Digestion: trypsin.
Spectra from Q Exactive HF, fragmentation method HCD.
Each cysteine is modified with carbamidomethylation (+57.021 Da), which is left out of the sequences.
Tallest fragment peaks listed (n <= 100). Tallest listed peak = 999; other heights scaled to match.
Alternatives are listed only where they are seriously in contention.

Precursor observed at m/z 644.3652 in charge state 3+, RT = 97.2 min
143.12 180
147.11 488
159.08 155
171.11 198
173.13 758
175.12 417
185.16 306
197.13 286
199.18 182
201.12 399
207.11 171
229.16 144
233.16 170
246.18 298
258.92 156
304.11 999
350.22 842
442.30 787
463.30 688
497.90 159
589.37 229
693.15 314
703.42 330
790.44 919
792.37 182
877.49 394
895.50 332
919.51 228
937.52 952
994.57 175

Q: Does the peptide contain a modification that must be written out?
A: No modification to report.

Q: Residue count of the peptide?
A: Peptide length = 17 residues.

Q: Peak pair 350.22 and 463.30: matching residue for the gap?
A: Spacing 113.08 -> leucine or isoleucine (L/I), residue mass 113.08.

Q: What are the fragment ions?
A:
147.11,y1
173.13,y3++
185.16,a2
197.13,internal PV
201.12,internal TV
246.18,y2
350.22,b3
442.30,y4
463.30,b4
589.37,y5
703.42,y6
790.44,y7
877.49,b8-H2O
895.50,b8
919.51,y8-H2O
937.52,y8
994.57,b9

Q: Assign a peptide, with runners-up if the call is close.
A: LVHLPSFTVFSNFPVVK [confident, 99%]

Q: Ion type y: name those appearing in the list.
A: y1, y2, y3, y4, y5, y6, y7 and y8.